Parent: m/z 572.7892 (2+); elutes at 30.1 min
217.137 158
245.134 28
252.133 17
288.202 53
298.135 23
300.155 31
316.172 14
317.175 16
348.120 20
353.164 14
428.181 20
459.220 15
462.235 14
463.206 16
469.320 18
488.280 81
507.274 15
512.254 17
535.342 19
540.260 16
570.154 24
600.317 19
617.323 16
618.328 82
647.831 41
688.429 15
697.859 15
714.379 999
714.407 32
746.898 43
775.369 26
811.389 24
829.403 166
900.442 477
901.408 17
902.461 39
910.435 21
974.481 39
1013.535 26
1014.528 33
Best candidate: MIADPEAEIR (confident, 99%)
PTMs: none
Molecular formula: C48H81N13O17S
Calculated mass: 1143.5594 Da
Error: +3.9 ppm
Share of listed intensity explained: 76%
Protein: Tetratricopeptide repeat family protein (CCNA_03228, A0A0H3CBU7)
Position in protein: 593-602
Measured neutral mass: 1143.564 Da
Order taken from the database: A7-E8, I9-R10
Assigned peaks:
mz,ion
217.137,a2
245.134,b2
288.202,y2
300.155,y5-H2O(2+)
316.172,b3
488.280,y4
507.274,y9(2+)
617.323,y5
714.379,y6
811.389,y7-H2O
829.403,y7
900.442,y8
1013.535,y9

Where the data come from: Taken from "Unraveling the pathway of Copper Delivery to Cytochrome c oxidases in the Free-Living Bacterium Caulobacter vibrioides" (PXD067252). The biological material was derived from Caulobacter vibrioides NA1000. Recorded for this sample: strain: NA1000; material: whole cells. The protease here was trypsin. Spectra from timsTOF Pro.